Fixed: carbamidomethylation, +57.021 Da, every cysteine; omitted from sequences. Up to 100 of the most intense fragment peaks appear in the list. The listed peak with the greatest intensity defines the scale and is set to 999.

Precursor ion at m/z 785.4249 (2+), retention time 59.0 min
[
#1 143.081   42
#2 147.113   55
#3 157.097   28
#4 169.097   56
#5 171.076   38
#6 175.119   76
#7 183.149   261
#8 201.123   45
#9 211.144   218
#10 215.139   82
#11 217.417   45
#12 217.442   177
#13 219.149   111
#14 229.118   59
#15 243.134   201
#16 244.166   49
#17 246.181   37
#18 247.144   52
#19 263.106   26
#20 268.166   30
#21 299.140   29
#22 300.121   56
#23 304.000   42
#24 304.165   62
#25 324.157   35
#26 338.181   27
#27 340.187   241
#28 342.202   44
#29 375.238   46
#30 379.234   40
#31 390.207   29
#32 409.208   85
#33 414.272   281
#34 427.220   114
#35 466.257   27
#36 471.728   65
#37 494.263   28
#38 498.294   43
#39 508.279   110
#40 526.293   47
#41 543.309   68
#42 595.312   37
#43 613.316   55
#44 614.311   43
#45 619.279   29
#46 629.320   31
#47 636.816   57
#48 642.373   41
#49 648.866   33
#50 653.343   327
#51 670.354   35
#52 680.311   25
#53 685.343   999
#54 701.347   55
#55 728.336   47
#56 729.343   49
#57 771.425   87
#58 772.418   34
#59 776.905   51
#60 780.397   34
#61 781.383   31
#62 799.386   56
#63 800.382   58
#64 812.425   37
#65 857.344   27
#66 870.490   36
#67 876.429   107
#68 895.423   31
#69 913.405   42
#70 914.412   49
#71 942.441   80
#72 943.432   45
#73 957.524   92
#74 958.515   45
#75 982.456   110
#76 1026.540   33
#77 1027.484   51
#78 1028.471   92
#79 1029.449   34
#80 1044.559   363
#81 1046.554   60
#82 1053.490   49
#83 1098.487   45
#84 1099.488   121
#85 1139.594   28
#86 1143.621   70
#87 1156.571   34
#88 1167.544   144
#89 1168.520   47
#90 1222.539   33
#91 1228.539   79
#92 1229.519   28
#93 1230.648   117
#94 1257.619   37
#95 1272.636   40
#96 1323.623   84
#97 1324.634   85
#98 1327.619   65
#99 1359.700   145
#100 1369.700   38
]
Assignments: y1 at 147.113, y2 at 246.181, y4 at 414.272, y5 at 543.309, y6 at 642.373, y7 at 771.425, y8 at 870.490, y9 at 957.524, y10 at 1044.559, y11 at 1143.621, y12 at 1230.648, y13 at 1359.700, b2 at 211.144, b3 at 340.187, b4 at 427.220, b5 at 526.293, b6 at 613.316, b11 at 1156.571, y10-H2O at 1026.540, b4-H2O at 409.208, b5-H2O at 508.279, b6-H2O at 595.312, a2 at 183.149, a5 at 498.294, prec-NH3++ at 776.905, int(PAV) at 268.166
Sequences that fit: {"PLESVSSVEVEPAVK": 0.99}
Mods: none; Formula: C69H116N16O25; Precursor error: +3.5 ppm; Bonds covered: 12 of 14; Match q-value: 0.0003; Protein: Proline rich coiled-coil 2C (PRRC2C, G3X6B2); Taxon: Bos taurus; Precursor neutral mass: 1568.835 Da; Residues whose order the peaks leave open: P1-L2, P12-A13

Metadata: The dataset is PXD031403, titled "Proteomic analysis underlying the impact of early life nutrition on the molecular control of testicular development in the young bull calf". Species of origin: Bos taurus. Recorded for this sample: material: testes parenchyma. The digest was prepared with trypsin. Fragmentation by HCD; spectra measured on Q Exactive.